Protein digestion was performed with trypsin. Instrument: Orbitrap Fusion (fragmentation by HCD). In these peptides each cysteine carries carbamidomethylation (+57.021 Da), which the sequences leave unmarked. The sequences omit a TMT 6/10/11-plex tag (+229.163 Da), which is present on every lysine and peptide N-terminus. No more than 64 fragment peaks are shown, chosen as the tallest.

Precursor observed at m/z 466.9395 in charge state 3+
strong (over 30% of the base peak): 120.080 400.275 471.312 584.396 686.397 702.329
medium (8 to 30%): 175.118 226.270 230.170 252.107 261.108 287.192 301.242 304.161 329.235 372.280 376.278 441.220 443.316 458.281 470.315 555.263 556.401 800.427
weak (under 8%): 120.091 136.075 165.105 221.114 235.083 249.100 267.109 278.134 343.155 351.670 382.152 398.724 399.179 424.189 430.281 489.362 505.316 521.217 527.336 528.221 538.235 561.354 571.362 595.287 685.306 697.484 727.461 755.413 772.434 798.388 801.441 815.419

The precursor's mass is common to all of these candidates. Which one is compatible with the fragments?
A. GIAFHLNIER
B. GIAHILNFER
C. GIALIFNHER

Answer: C
Series b and y, matched ions: 5 for A, 5 for B and 14 for C.

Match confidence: 99%
Matched peaks:
* 175.118 = y1
* 304.161 = y2
* 441.220 = y3
* 221.114 = y3²⁺
* 555.263 = y4
* 278.134 = y4²⁺
* 702.329 = y5
* 351.670 = y5²⁺
* 815.419 = y6
* 287.192 = b1
* 400.275 = b2
* 471.312 = b3
* 584.396 = b4
* 697.484 = b5
* 424.189 = y3-NH3
* 538.235 = y4-NH3
* 685.306 = y5-NH3
* 343.155 = y5-NH3²⁺
* 798.388 = y6-NH3
* 372.280 = a2
* 443.316 = a3
* 556.401 = a4
* 249.100 = int HE-H2O
* 252.107 = int NH
* 267.109 = int HE
* 399.179 = int FNH
* 528.221 = int FNHE
* 120.080 = imm(F)
* 230.170 = tag ion